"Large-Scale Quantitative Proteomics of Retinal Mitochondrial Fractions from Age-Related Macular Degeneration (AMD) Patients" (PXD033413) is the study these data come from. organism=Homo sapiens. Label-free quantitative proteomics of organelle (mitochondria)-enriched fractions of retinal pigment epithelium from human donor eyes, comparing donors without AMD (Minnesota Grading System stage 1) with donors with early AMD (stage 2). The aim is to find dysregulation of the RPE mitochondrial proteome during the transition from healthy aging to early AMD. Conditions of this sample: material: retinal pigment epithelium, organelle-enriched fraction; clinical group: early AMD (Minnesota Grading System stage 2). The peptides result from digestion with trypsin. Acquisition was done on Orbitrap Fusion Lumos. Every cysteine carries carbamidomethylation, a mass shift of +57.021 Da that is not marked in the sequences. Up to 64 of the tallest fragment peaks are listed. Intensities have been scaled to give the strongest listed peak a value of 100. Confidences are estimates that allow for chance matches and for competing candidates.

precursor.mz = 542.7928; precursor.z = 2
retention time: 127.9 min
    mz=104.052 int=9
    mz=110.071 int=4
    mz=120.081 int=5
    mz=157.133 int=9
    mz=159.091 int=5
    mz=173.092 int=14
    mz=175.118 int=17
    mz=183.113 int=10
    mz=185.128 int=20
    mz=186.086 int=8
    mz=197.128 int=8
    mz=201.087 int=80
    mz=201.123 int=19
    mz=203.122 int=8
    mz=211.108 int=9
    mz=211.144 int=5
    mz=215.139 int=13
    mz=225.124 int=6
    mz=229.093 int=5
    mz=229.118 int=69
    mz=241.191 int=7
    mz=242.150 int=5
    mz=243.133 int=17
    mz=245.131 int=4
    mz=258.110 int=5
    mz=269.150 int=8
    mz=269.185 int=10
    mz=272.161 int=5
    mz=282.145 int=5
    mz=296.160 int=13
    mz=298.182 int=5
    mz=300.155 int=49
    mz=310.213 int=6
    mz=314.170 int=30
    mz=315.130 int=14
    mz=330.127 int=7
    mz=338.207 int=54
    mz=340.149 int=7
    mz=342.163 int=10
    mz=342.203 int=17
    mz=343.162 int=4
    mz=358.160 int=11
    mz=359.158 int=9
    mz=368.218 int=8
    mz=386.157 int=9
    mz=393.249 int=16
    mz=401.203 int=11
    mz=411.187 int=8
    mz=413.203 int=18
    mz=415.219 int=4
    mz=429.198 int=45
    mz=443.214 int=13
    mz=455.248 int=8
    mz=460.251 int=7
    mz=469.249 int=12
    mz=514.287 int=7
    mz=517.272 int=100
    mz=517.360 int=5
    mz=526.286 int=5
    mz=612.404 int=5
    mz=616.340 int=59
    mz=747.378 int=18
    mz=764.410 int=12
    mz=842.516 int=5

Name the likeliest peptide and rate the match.
#1 (pyro)-QLLMVGGLDR | 99%

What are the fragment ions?
ion	m/z
imm(M)	104.05
y1+	175.12
a2+	197.13
b2+	225.12
a3+	310.21
b3+	338.21
int GGLD	343.16
y4+	460.25
b4+	469.25
y5+	517.27
y6+	616.34
y7+	747.38